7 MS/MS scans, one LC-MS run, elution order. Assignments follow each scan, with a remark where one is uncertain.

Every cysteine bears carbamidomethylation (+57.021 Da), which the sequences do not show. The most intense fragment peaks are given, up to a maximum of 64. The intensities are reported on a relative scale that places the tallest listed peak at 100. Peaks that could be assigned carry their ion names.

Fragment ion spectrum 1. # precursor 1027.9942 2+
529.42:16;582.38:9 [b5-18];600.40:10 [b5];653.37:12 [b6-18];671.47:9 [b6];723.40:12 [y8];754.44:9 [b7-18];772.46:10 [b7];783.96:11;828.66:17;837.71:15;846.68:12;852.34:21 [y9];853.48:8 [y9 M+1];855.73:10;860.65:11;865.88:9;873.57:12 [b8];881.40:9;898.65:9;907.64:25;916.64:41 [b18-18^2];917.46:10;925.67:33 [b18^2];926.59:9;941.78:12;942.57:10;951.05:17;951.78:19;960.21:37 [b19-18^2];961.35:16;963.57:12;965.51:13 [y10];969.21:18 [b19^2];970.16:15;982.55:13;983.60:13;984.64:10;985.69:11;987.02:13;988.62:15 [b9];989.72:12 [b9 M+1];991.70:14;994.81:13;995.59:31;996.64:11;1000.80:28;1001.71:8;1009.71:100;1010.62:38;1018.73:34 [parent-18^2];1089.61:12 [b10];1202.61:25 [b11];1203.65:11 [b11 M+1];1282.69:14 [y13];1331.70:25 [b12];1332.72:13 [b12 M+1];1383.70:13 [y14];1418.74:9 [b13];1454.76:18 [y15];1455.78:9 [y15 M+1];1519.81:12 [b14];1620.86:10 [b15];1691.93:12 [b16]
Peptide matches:
1. EKENVATTDTLESTTAGTSV with an M+1 precursor (very strong)
Monoisotopic mass: 2052.9699 Da; Explained intensity: 47%; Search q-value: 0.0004; Measured neutral mass: 2053.974 Da (M+1 peak)

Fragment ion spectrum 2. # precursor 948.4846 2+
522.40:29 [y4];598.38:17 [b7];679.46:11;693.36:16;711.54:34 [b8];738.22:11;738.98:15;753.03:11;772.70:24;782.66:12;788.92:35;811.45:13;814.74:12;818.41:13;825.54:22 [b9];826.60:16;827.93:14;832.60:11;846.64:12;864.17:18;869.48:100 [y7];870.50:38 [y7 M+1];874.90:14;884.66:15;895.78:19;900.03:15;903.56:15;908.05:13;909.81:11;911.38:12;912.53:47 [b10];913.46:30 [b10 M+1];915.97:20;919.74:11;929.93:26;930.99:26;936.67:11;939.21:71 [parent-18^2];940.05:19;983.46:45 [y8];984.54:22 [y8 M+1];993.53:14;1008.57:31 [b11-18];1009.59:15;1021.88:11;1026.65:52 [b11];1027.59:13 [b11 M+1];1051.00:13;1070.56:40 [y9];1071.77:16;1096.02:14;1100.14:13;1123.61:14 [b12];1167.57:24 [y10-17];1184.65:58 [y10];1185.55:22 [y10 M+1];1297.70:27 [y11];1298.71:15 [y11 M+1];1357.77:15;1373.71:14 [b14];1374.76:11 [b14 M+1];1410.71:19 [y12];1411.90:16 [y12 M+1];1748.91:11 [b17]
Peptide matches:
1. TAAAAVILNSNPSYM[Oxidation]EVK with an M+1 precursor (very strong)
Monoisotopic mass: 1893.9506 Da; Explained intensity: 59%; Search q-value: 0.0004; Measured neutral mass: 1894.955 Da (M+1 peak)

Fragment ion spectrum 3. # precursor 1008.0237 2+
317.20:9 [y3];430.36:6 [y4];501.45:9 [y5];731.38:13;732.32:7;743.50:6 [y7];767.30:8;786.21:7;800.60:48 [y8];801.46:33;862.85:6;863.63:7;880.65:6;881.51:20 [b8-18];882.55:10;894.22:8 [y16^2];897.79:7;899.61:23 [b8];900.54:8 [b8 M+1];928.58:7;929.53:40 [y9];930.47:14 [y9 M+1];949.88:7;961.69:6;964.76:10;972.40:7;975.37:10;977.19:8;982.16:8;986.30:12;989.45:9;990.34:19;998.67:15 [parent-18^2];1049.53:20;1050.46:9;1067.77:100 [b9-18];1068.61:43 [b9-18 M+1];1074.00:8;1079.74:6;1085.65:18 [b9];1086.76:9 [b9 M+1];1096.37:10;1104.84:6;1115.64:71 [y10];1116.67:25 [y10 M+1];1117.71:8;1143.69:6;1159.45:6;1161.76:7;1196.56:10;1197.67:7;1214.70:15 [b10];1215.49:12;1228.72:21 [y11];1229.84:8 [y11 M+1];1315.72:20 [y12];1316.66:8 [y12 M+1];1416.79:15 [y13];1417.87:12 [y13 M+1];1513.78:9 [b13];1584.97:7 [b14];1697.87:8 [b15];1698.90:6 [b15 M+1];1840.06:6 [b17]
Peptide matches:
1. VQEQLTSLWEGNQALAAR with an M+1 precursor (very strong)
Monoisotopic mass: 2013.0280 Da; Explained intensity: 65%; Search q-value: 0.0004; Measured neutral mass: 2014.033 Da (M+1 peak)

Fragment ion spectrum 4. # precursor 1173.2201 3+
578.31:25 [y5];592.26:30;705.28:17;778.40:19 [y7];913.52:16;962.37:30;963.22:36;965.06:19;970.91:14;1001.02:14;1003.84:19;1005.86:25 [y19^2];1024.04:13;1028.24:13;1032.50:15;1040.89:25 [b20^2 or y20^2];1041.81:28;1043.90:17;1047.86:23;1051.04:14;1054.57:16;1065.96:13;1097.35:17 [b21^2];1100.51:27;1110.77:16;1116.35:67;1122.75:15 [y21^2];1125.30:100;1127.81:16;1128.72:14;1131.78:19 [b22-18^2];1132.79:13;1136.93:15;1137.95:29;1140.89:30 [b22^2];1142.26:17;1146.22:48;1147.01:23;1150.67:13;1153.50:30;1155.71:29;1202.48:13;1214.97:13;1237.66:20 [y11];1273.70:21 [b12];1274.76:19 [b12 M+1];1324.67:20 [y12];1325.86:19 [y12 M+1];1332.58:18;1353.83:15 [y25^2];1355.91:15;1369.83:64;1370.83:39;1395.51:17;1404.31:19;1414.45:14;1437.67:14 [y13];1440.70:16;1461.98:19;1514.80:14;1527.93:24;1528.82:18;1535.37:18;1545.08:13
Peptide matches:
1. ANLDPSNVDSLFYAAQSSQALSGCEISISNETK with an M+1 precursor (moderate)
Measured neutral mass: 3516.638 Da (M+1 peak)

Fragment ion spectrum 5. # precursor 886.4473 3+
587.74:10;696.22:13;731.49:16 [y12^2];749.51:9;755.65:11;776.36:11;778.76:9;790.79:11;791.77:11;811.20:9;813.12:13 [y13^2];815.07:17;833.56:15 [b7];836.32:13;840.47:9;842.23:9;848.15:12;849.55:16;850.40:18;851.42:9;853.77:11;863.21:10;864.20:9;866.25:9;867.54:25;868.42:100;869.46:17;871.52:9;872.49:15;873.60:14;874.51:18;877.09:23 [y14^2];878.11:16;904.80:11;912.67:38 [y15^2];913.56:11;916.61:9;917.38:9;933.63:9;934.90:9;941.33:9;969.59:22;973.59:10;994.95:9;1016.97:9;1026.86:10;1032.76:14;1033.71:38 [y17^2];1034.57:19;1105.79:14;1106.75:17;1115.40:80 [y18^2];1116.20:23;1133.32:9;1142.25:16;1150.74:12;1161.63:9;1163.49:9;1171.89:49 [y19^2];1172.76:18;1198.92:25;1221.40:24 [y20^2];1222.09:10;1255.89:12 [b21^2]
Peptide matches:
1. TNVLYELAQYASEPFEQEQLRK with an M+1 precursor (very strong)
Monoisotopic mass: 2655.3180 Da; Explained intensity: 28%; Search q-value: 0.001; Measured neutral mass: 2656.320 Da (M+1 peak)

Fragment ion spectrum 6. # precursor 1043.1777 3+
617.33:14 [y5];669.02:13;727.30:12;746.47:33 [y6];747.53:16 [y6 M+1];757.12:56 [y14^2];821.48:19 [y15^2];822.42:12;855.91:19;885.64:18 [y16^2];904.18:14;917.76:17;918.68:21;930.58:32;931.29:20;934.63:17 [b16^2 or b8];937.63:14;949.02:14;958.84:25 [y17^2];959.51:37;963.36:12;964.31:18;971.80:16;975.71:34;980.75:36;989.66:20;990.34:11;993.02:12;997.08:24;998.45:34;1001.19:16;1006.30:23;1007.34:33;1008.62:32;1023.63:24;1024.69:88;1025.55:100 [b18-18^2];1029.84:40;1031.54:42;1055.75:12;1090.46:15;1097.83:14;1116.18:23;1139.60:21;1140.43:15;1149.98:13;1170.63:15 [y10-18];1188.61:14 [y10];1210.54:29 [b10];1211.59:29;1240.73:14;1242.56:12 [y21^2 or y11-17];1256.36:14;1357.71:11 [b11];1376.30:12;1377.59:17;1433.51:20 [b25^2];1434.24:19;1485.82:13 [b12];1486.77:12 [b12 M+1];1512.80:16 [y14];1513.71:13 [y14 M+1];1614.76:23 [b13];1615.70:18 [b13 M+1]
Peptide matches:
1. ANPVFNYQLYFQEPGVAEAELEQNLSR with an M+1 precursor (strong)
Monoisotopic mass: 3125.5094 Da; Explained intensity: 34%; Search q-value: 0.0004; Measured neutral mass: 3126.511 Da (M+1 peak)

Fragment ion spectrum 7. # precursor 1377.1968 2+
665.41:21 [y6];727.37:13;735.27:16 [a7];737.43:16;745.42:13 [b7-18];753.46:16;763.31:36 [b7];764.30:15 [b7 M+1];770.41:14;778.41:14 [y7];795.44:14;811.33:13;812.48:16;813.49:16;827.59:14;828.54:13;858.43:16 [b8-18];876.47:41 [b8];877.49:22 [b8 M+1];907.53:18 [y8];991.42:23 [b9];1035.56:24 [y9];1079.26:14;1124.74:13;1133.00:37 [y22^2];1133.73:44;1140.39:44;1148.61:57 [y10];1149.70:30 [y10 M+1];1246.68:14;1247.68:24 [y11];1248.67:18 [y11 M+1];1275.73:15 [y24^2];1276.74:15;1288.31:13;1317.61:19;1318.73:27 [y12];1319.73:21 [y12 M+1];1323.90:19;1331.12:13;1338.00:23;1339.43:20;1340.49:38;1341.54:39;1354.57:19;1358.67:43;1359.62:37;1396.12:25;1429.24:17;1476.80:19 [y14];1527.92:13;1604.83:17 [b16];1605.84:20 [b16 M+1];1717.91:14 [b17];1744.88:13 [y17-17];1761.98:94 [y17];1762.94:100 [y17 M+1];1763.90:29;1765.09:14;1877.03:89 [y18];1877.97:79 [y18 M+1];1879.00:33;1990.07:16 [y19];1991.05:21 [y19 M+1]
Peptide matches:
1. DSWVFGAIDPTSGTAVLQEIVQSFGK with an M+1 precursor (very strong)
Monoisotopic mass: 2751.3756 Da; Explained intensity: 58%; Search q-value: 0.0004; Measured neutral mass: 2752.379 Da (M+1 peak)

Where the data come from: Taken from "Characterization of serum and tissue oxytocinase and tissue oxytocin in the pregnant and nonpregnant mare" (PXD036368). Derived from Equus caballus. The protease used was trypsin. Spectra from Orbitrap Fusion. Fragment tolerance: 0.5 m/z.